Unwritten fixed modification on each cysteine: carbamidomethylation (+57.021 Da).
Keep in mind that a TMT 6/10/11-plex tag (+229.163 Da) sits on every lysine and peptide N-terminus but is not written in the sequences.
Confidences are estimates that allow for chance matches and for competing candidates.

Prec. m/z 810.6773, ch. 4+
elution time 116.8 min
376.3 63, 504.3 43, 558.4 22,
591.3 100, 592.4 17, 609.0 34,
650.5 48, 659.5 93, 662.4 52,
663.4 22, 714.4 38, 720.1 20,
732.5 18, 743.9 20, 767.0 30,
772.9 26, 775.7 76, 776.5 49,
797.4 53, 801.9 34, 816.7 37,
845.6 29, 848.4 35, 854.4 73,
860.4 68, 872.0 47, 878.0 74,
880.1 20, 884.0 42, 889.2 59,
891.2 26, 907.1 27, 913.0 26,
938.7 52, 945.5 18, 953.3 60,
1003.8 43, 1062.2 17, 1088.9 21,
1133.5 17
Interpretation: EQLDTETSTTQSETIQTAASLLASQK
Confidence: probable, 90%
Could also be: none found
Molecular formula: C130[13C]8H233N33[15N]2O53
Backbone bonds with an ion: 12 of 25
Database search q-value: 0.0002
Protein: Poly(A) polymerase alpha (PAPOLA, P51003)
Protein's organism: Homo sapiens
Observed mass: 3238.680 Da
Peak identities:
376.3 63 y1, 504.3 43 y2, 558.4 22 ?,
591.3 100 y3, 592.4 17 y3 iso1, 609.0 34 ?,
650.5 48 ?, 659.5 93 ?, 662.4 52 y4,
663.4 22 y4 iso1, 714.4 38 ?, 720.1 20 ?,
732.5 18 b11^2+, 743.9 20 ?, 767.0 30 ?,
772.9 26 ?, 775.7 76 ?, 776.5 49 ?,
797.4 53 ?, 801.9 34 ?, 816.7 37 ?,
845.6 29 y14^2+, 848.4 35 ?, 854.4 73 ?,
860.4 68 ?, 872.0 47 ?, 878.0 74 ?,
880.1 20 y15-H2O^2+, 884.0 42 ?, 889.2 59 y15^2+,
891.2 26 b14^2+, 907.1 27 ?, 913.0 26 ?,
938.7 52 ?, 945.5 18 b6, 953.3 60 y16^2+,
1003.8 43 y17^2+, 1062.2 17 b17^2+, 1088.9 21 ?,
1133.5 17 b8

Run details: Organism: Homo sapiens. Conditions of this sample: fraction: 2. Proteins were proteolysed with trypsin. These are CID spectra acquired on Orbitrap Fusion Lumos. Fragment m/z values are accurate only to about 0.5.